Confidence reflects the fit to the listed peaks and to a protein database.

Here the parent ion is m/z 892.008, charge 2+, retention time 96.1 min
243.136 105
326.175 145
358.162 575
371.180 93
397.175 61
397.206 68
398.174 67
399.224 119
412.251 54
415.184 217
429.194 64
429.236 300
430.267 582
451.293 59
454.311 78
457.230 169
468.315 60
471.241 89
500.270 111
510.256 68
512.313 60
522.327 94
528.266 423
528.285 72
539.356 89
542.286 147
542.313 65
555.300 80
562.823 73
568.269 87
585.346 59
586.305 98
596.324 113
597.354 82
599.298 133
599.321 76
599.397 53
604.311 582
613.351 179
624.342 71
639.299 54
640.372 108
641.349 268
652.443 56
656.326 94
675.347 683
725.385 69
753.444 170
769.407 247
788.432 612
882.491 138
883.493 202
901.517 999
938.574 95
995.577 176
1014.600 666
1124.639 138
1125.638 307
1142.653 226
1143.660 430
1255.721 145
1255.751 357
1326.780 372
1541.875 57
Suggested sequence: LEDVALQILLAC(+71.04)PVSK (99%)
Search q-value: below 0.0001 | Protein: Leucine-rich PPR motif-containing protein, mitochondrial (LRPPRC, P42704) | Residues: 350-365 | Organism: Homo sapiens | Neutral mass: 1782.001 Da | Residues whose order the peaks leave open: L1-E2, P13-K16
Ion assignments: y4+ 430.267, y5+ 604.311, y6+ 675.347, y7+ 788.432, y8+ 901.517, y9+ 1014.600, y10+ 1142.653, y11+ 1255.751, y12+ 1326.780, b2+ 243.136, b3+ 358.162, b4+ 457.230, b5+ 528.266, b6+ 641.349, b7+ 769.407, b8+ 882.491, b9+ 995.577, y4-H2O+ 412.251, y5-H2O+ 586.305, y10-H2O+ 1124.639, y10-NH3+ 1125.638, y10-H2O++ 562.823, b5-H2O+ 510.256, a4+ 429.236, a5+ 500.270, a6+ 613.351, precursor-NH3++ 883.493, internal-DVAL 399.224, internal-EDVA 415.184, internal-LQIL 468.315

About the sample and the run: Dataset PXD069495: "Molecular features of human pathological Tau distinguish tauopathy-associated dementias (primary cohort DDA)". The sample analysed here came from Homo sapiens. The sample: material: cerebral cortex; clinical group: chronic traumatic encephalopathy; extract: sarkosyl-insoluble fraction. The protein sample was treated with trypsin for digestion. For these measurements the instrument was timsTOF Pro.